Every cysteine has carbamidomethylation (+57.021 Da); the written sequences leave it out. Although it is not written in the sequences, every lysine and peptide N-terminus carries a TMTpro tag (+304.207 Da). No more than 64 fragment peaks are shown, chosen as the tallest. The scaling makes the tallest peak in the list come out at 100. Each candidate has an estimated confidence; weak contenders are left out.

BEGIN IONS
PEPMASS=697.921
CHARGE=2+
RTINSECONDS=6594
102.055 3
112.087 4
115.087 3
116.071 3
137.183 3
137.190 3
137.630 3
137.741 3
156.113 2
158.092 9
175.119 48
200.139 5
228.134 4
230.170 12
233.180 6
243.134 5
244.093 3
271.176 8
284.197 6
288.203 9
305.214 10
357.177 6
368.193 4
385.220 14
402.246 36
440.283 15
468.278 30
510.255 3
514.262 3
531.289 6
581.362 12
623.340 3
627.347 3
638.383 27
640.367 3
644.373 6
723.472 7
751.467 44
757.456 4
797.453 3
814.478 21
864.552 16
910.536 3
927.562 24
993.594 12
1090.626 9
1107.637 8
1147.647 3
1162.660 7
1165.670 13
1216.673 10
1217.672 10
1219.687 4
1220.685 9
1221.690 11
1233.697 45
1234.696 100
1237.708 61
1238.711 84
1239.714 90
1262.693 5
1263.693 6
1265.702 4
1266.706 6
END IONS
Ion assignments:
175.12 y1 +R
288.20 y2 +L
402.25 y3 +N
531.29 y4 +E
644.37 y5 +L
757.46 y6 +L
814.48 y7 +G
927.56 y8 +L
468.28 b1 +Y
581.36 b2 +L
638.38 b3 +G
751.47 b4 +L
864.55 b5 +L
993.59 b6 +E
1107.64 b7 +N
158.09 y1-NH3
271.18 y2-NH3
385.22 y3-NH3
514.26 y4-NH3
627.35 y5-NH3
797.45 y7-NH3
910.54 y8-NH3
440.28 a1
723.47 a4
284.20 int. LGL
357.18 int. LEN
102.06 immonium E
112.09 immonium R-NH3
305.21 whole tag
Call: YLGLLENLR, 99%
Modified residues: only the fixed ones
Chemical formula: C58[13C]7H108N14[15N]2O17
Share of listed intensity explained: 42%
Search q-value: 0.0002
Observed mass: 1393.827 Da
Stretches of unproven order: none

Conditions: Host proteins cross-linked to influenza A haemagglutinin were knocked down by siRNA in A549 cells, and the effect on the host proteome and on haemagglutinin glycosylation after infection was measured. Full proteome and glycopeptide-enriched samples were TMT-labelled, pooled and pre-fractionated before LC-MS/MS; these runs are full-proteome fractions of one TMT set. Experimental condition: organism: Homo sapiens; influenza A virus; strain: A549; material: cells; fraction: F13. The protease used was trypsin. Fragmentation: HCD.